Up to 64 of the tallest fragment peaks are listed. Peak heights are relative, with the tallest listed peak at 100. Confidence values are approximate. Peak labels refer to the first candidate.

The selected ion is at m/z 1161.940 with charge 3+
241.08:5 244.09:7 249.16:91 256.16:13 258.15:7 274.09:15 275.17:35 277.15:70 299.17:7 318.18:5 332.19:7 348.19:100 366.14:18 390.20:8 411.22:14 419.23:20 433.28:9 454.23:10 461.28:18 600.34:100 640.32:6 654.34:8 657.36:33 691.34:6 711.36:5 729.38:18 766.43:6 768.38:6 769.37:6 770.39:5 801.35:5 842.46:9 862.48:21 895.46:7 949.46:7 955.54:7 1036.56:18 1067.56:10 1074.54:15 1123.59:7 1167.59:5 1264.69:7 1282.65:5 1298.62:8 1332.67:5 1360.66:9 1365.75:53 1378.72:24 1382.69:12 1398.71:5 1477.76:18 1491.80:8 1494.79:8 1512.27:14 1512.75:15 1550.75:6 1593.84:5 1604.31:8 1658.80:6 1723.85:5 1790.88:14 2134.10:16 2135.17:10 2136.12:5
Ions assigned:
275.17 y2 +QK
390.20 y3 +D
600.34 y5 +PI
729.38 y6 +E
842.46 y7 +L
955.54 y8 +L
1365.75 y12
1494.79 y13 +E
2134.10 y18
1067.56 y18 2+
1167.59 y20 2+ +AE
1282.65 y22 2+ +ET
1382.69 y24 2+ +TV
1512.27 y27 2+ +AST
1604.31 y29 2+ +AI
277.15 b2 +YI
348.19 b3 +A
461.28 b4 +I
258.15 y2-NH3
711.36 y6-H2O
1477.76 y13-NH3
1123.59 y19-NH3 2+
1332.67 b13-H2O
249.16 a2
433.28 a4
244.09 int(DQ)
411.22 int(EPAL)
454.23 int(PIDQ)
640.32 int(PEK(cam)EV)
769.37 int(PEK(cam)EVE)
Top hit: YIAIASTTVETAEPEK(cam)EVEPALELLEPIDQK (45%); or YIAIASTTVETAEPE(cam)KEVEPALELLEPIDQK (15%); or YIAIASTTVETAEPEKE(cam)VEPALELLEPIDQK (15%)
Localization is not certain.

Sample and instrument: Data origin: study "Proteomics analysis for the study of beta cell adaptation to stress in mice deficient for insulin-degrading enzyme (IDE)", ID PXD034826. Sample species: Mus musculus. The study asks how deficiency of insulin-degrading enzyme (IDE) affects protein homeostasis and the unfolded protein response in pancreatic beta cells. Islets from three IDE knockout and three wild-type non-obese diabetic (NOD) mice were compared by label-free proteomics, each sample injected three times. Conditions of this sample: strain: NOD; material: pancreatic islets. Cleaved with trypsin. Instrument used: timsTOF. Fragment peaks have been charge-reduced to 1+ wherever their charge could be determined.